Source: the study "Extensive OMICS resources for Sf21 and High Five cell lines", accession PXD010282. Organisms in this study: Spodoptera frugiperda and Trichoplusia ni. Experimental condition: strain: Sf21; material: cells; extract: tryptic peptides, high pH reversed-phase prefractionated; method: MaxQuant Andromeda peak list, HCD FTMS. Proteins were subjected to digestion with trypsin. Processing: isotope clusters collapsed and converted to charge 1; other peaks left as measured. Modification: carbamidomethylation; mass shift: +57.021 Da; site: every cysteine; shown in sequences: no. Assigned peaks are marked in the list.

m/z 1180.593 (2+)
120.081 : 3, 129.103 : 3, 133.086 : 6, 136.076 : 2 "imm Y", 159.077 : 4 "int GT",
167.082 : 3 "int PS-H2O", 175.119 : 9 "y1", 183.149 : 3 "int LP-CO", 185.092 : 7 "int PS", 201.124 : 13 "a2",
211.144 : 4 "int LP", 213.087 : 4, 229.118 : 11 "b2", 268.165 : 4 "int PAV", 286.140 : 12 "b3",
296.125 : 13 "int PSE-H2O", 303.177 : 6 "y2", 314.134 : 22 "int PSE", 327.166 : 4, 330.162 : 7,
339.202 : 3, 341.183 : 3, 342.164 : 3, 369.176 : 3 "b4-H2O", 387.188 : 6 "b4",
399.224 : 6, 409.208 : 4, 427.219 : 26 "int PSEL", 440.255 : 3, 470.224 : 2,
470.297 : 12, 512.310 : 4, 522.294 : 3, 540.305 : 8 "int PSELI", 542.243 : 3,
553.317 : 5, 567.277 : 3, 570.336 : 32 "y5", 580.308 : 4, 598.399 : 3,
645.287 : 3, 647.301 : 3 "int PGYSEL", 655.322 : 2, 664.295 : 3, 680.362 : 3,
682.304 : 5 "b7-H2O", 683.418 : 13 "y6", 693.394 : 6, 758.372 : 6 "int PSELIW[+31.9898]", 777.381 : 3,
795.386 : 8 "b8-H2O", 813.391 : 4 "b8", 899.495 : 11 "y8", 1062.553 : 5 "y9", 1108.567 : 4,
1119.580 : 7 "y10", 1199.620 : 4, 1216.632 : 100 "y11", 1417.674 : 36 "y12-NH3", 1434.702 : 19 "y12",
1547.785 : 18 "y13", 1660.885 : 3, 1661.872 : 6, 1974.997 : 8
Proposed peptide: DLGTPSELIW[+31.9898]PGYSELPAVQR [90%]
Modified residues: dioxidation on W10; Intensity explained: 76%; Bond coverage: 13 of 20; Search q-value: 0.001; Neutral mass: 2359.171 Da; Stretches of unproven order: D1-L2, P5-L8, S14-E15, P17-V19